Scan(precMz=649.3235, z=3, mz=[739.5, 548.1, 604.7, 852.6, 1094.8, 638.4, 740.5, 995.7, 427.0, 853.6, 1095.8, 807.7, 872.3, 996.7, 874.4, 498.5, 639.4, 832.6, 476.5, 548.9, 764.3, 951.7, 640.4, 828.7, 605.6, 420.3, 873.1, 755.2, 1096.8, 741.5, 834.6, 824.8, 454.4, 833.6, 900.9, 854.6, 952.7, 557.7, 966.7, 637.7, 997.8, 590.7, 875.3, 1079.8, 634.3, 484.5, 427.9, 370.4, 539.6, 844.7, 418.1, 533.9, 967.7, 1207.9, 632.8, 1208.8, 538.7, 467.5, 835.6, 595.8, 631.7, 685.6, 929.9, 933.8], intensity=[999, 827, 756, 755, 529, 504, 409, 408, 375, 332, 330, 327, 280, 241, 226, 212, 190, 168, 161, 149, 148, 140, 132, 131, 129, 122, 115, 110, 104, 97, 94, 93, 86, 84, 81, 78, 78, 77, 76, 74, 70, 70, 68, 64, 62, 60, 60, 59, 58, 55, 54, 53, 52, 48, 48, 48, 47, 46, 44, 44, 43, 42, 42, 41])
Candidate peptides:
1) KAQVEEFYVITW(+31.99)ESGK 0.90
Mods: dioxidation on W12; Chemical formula: C89H132N20O29; Explained intensity: 78%; Backbone bonds with an ion: 10 of 15; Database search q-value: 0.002; Order not fixed by the main ion series: K1-A2, Q3-E6, G15-K16
Fragment matches: 739.5 y6, 548.1 b9++, 604.7 b10++, 852.6 y7, 1094.8 b9, 638.4 y5, 740.5 y6 isotope, 995.7 b8, 427.0 y7++, 853.6 y7 isotope, 1095.8 b9 isotope, 872.3 b14++, 996.7 b8 isotope, 874.4 y14++, 498.5 b8++, 639.4 y5 isotope, 832.6 b7, 476.5 y8++, 764.3 b12++, 951.7 y8, 828.7 b13++, 420.3 y4, 755.2 b12-H2O++, 834.6 y7-H2O, 833.6 b7 isotope, 900.9 b15++ or y15-H2O++, 952.7 y8 isotope, 370.4 y6++, 1207.9 b10, 467.5 y8-H2O++, 631.7 y10++, 685.6 b6

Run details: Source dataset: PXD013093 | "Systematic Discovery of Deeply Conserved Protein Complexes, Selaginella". Species of origin: Selaginella moellendorffii. Recorded for this sample: run type: fraction series; material: green tissue; extract: native protein extract, size exclusion chromatography; fraction: SEC fraction 04. Digestion protease: trypsin. Measured on Orbitrap Fusion Lumos. Fragment tolerance: 0.5 m/z.